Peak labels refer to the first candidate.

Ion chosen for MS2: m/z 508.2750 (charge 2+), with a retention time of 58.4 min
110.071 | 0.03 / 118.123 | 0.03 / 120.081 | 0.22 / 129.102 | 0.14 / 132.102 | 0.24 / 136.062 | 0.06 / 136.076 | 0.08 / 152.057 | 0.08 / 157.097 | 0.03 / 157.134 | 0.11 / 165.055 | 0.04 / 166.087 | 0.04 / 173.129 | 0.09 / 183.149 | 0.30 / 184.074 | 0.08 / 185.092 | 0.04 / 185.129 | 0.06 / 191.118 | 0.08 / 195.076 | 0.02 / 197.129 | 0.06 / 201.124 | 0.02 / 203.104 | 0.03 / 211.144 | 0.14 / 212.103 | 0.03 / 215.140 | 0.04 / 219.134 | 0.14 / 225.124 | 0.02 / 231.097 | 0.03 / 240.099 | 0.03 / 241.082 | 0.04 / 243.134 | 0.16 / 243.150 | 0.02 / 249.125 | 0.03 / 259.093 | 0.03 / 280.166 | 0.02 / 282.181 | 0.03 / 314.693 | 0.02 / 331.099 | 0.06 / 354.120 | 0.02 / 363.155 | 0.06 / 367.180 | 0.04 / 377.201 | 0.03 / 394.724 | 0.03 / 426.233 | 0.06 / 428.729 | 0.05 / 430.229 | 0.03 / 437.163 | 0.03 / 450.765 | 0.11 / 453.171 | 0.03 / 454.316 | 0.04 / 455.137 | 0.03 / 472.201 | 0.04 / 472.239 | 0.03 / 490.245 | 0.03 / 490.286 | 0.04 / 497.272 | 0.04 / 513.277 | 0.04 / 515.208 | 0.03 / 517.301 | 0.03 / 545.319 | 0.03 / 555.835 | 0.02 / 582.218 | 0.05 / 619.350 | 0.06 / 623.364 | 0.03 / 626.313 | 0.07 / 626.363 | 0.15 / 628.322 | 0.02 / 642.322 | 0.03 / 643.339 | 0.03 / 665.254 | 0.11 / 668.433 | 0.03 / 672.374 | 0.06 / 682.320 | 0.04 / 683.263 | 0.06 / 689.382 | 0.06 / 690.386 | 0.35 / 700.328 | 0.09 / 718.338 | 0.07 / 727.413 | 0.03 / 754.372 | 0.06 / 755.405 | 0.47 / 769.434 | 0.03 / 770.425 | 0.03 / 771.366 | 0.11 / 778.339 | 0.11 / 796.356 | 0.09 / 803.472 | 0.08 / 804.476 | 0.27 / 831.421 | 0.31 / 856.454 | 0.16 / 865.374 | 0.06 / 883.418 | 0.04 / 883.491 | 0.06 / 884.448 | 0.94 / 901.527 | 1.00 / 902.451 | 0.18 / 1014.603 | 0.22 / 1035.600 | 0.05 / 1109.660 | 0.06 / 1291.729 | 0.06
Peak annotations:
132.102: y(1) +L
718.338: y(6)
831.421: y(7) +I
902.451: y(8) +A
185.129: b(2) +LA
454.316: b(4) +IR
626.363: b(6) +GD
755.405: b(7) +E
884.448: b(8) +E
243.134: y(2)-H2O
700.328: y(6)-H2O
157.134: a(2)
727.413: a(7)
856.454: a(8)
Proposed sequence: LAIRGDEEL
Estimated confidence: confident, 99%
Molecular formula: C43H74N12O16
Explained intensity: 32%
Cleavages seen: 7 of 8
Measured neutral mass: 1014.535 Da
Order not shown by the fragments: G5-D6

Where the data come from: Organism of origin: Homo sapiens. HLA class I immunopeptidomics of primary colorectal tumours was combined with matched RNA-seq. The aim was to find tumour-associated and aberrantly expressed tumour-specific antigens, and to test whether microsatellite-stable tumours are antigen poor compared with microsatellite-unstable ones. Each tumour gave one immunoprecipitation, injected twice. The sample: material: primary tumor tissue (rectum); clinical group: rectum adenocarcinoma; extract: HLA class I peptides (W6/32 immunoprecipitation). The peptides were measured without protease digestion. Acquisition instrument: Orbitrap Ascend.